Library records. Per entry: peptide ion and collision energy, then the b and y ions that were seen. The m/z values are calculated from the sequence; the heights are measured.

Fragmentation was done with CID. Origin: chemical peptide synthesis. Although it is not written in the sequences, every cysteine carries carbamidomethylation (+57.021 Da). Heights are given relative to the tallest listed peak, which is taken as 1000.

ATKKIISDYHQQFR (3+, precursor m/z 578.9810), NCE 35
175.1190 | 20 = y1
301.1870 | 130 = b3
322.1874 | 40 = y2
358.1854 | 180 = y5²⁺
429.2820 | 60 = b4
439.7170 | 1000 = y6²⁺
450.2459 | 100 = y3
497.2305 | 50 = y7²⁺
540.7465 | 130 = y8²⁺
542.3661 | 60 = b5
597.2885 | 80 = y9²⁺
643.3486 | 50 = b11²⁺
653.8306 | 360 = y10²⁺
655.4501 | 50 = b6
707.3779 | 30 = b12²⁺
715.3634 | 90 = y5
717.8781 | 510 = y11²⁺
742.4822 | 10 = b7
780.9121 | 20 = b13²⁺
781.9255 | 80 = y12²⁺
857.5091 | 390 = b8
878.4268 | 30 = y6
993.4537 | 10 = y7
1020.5724 | 20 = b9
1080.4857 | 40 = y8

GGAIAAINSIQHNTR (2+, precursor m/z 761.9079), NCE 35
276.1666 | 30 = y2
299.1714 | 20 = b4
370.2085 | 50 = b5
390.2096 | 120 = y3
441.2456 | 190 = b6
485.2467 | 30 = y8²⁺
527.2685 | 370 = y4
541.7887 | 20 = y9²⁺
554.3297 | 110 = b7
567.3067 | 20 = b12²⁺
577.3073 | 100 = y10²⁺
612.8258 | 130 = y11²⁺
624.3282 | 50 = b13²⁺
655.3270 | 450 = y5
668.3726 | 80 = b8
669.3679 | 40 = y12²⁺
674.8521 | 20 = b14²⁺
704.8864 | 30 = y13²⁺
733.3972 | 40 = y14²⁺
768.4111 | 110 = y6
855.4431 | 360 = y7
868.4887 | 40 = b10
969.4861 | 1000 = y8
996.5472 | 70 = b11
1082.5702 | 490 = y9
1133.6062 | 110 = b12
1153.6073 | 260 = y10
1224.6444 | 70 = y11
1247.6492 | 60 = b13
1348.6968 | 70 = b14

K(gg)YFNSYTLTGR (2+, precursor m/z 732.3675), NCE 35
232.1404 | 60 = y2
333.1881 | 210 = y3
406.2085 | 310 = b2
446.2722 | 210 = y4
529.7669 | 10 = y9²⁺
547.3198 | 330 = y5
553.2769 | 380 = b3
611.2986 | 20 = y10²⁺
645.3117 | 10 = b10²⁺
667.3198 | 180 = b4
710.3832 | 270 = y6
754.3519 | 70 = b5
797.4152 | 330 = y7
911.4581 | 500 = y8
917.4152 | 120 = b6
1018.4629 | 80 = b7
1058.5265 | 1000 = y9
1131.5469 | 130 = b8
1221.5898 | 90 = y10
1232.5946 | 100 = b9
1289.6161 | 20 = b10

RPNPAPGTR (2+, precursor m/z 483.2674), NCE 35
175.1190 | 258 = y1
254.1611 | 129 = b2
333.1881 | 32 = y3
368.2041 | 129 = b3
396.2116 | 65 = b8²⁺
405.2169 | 161 = y8²⁺
430.2408 | 355 = y4
465.2568 | 419 = b4
501.2780 | 129 = y5
536.2939 | 936 = b5
598.3307 | 548 = y6
690.3682 | 161 = b7
712.3737 | 129 = y7
791.4158 | 419 = b8
809.4265 | 1000 = y8

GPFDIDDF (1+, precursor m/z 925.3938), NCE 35
281.1132 | 20 = y2
302.1499 | 50 = b3
396.1401 | 50 = y3
417.1768 | 270 = b4
509.2242 | 30 = y4
530.2609 | 740 = b5
624.2512 | 120 = y5
645.2878 | 540 = b6
760.3148 | 1000 = b7
771.3196 | 40 = y6
868.3723 | 60 = y7

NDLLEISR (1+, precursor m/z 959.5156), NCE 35
343.1612 | 30 = b3
375.2350 | 50 = y3
456.2453 | 20 = b4
585.2878 | 40 = b5
617.3617 | 20 = y5
730.4457 | 1000 = y6
845.4727 | 30 = y7

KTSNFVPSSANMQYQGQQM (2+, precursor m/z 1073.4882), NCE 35
431.2249 | 10 = b4
463.1969 | 21 = y4
578.2933 | 31 = b5
591.2555 | 31 = y5
632.8032 | 21 = b12²⁺
677.3617 | 619 = b6
754.3188 | 62 = y6
774.4145 | 31 = b7
842.3934 | 21 = b15²⁺
861.4465 | 62 = b8
870.9041 | 21 = b16²⁺
882.3774 | 62 = y7
934.9334 | 52 = b17²⁺
948.4785 | 52 = b9
998.9627 | 155 = b18²⁺
1013.4179 | 62 = y8
1019.5156 | 93 = b10
1127.4608 | 52 = y9
1133.5586 | 41 = b11
1198.4979 | 21 = y10
1264.5990 | 103 = b12
1285.5300 | 31 = y11
1372.5620 | 10 = y12
1392.6576 | 82 = b13
1469.6147 | 1000 = y13
1555.7209 | 82 = b14
1568.6832 | 52 = y14
1683.7795 | 82 = b15
1740.8010 | 10 = b16
1868.8596 | 41 = b17

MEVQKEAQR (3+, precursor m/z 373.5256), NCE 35
175.1190 | 97 = y1
187.6110 | 28 = y3²⁺
261.0904 | 236 = b2
303.1775 | 14 = y2
308.6598 | 14 = b5²⁺
316.1797 | 42 = y5²⁺
360.1588 | 56 = b3
373.1811 | 14 = b6²⁺
374.2146 | 14 = y3
408.6996 | 14 = b7²⁺
429.7432 | 1000 = y7²⁺
472.7289 | 28 = b8²⁺
488.2173 | 14 = b4
494.2645 | 597 = y8²⁺
503.2572 | 125 = y4
631.3522 | 42 = y5

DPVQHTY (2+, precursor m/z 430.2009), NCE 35
182.0812 | 390 = y1
213.0870 | 117 = b2
283.1288 | 104 = y2
312.1554 | 221 = b3
324.1610 | 234 = y5²⁺
339.6639 | 1000 = b6²⁺
372.6874 | 312 = y6²⁺
420.1878 | 91 = y3
440.2140 | 39 = b4
548.2463 | 312 = y4
577.2729 | 91 = b5
647.3148 | 260 = y5
678.3206 | 286 = b6

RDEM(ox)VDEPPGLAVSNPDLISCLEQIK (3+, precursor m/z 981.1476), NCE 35
388.2554 | 110 = y3
494.7057 | 20 = b8²⁺
517.2980 | 130 = y4
543.2321 | 20 = b9²⁺
548.2133 | 40 = b4
571.7428 | 50 = b10²⁺
609.8235 | 20 = y10²⁺
628.2848 | 310 = b11²⁺
630.3821 | 100 = y5
647.2817 | 80 = b5
658.3500 | 430 = y11²⁺
663.8033 | 740 = b12²⁺
713.3376 | 570 = b13²⁺
715.3714 | 80 = y12²⁺
756.8536 | 380 = b14²⁺
758.8875 | 100 = y13²⁺
762.3087 | 150 = b6
790.4128 | 220 = y6
808.4216 | 110 = y14²⁺
813.8751 | 470 = b15²⁺
843.9402 | 90 = y15²⁺
862.4014 | 110 = b16²⁺
877.4448 | 990 = y7
891.3513 | 660 = b7
900.4822 | 90 = y16²⁺
919.9149 | 80 = b17²⁺
928.9930 | 90 = y17²⁺
988.4041 | 30 = b8
990.5289 | 190 = y8
1026.0457 | 650 = y19²⁺
1032.9989 | 820 = b19²⁺
1076.5150 | 210 = b20²⁺
1085.4568 | 80 = b9
1090.5670 | 80 = y20²⁺
1103.6129 | 100 = y9
1142.4783 | 80 = b10
1148.0804 | 100 = y21²⁺
1156.5303 | 30 = b21²⁺
1197.6147 | 20 = y22²⁺
1213.0724 | 250 = b22²⁺
1218.6399 | 90 = y10
1255.5624 | 120 = b11
1277.5936 | 320 = b23²⁺
1315.6926 | 1000 = y11
1326.5995 | 130 = b12
1335.6537 | 40 = y24²⁺
1341.6229 | 240 = b24²⁺
1393.1671 | 30 = y25²⁺
1398.1649 | 630 = b25²⁺
1425.6678 | 160 = b13
1429.7356 | 170 = y12
1512.6998 | 40 = b14
1516.7676 | 300 = y13
1615.8359 | 60 = y14
1626.7428 | 130 = b15
1686.8730 | 30 = y15
1954.0314 | 10 = y18

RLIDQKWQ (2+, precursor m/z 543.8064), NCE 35
270.1924 | 40 = b2
333.1557 | 250 = y2
352.6718 | 10 = y5²⁺
377.7321 | 20 = b6²⁺
383.2765 | 100 = b3
409.2138 | 10 = y6²⁺
461.2507 | 280 = y3
465.7558 | 70 = y7²⁺
470.7718 | 610 = b7²⁺
498.3035 | 1000 = b4
589.3093 | 310 = y4
626.3621 | 150 = b5
704.3362 | 40 = y5
754.4570 | 670 = b6
817.4203 | 10 = y6
930.5043 | 30 = y7
940.5363 | 150 = b7

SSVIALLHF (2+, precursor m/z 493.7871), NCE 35
166.0863 | 20 = y1
303.1452 | 30 = y2
357.2209 | 130 = y6²⁺
387.2238 | 20 = b4
406.7551 | 10 = y7²⁺
411.2476 | 40 = b8²⁺
416.2292 | 1000 = y3
458.2609 | 20 = b5
529.3133 | 20 = y4
600.3504 | 30 = y5
713.4344 | 20 = y6
821.4880 | 60 = b8